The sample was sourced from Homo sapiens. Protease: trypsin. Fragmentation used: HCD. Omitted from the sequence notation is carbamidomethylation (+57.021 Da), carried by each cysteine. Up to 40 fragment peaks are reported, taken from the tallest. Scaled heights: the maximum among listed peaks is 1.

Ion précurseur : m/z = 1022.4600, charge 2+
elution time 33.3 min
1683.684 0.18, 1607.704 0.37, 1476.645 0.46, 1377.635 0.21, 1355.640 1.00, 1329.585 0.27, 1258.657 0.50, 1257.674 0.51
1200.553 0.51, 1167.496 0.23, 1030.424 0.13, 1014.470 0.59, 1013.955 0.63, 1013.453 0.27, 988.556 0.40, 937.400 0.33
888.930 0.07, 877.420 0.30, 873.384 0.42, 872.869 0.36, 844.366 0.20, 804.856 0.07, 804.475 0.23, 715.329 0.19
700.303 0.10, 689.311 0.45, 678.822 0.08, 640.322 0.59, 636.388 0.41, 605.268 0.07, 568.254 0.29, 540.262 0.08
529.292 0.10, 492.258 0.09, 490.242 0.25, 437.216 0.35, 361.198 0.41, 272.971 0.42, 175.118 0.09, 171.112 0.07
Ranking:
1) AVEHMFEGEHGSKDEWR [90%]
Theoretical neutral mass: 2042.8905 Da
Neutral mass: 2042.905 Da
Order not shown by the fragments: A1-V2, G8-E9, G11-K13
Peak annotations:
- b2+, 171.112
- y1+, 175.118
- y2+, 361.198
- b4+, 437.216
- y3+, 490.242
- a5+, 540.262
- b5+, 568.254
- y4+, 605.268
- b6+, 715.329
- b7+, 844.366
- y14++, 872.869
- y7+, 877.420
- y15++, 937.400
- p-H2O++, 1013.453
- p-NH3++, 1013.955
- y8+, 1014.470
- b9+, 1030.424
- b10+, 1167.496
- y10+, 1200.553
- y11+, 1329.585
- y12+, 1476.645
- y13+, 1607.704
- b15+, 1683.684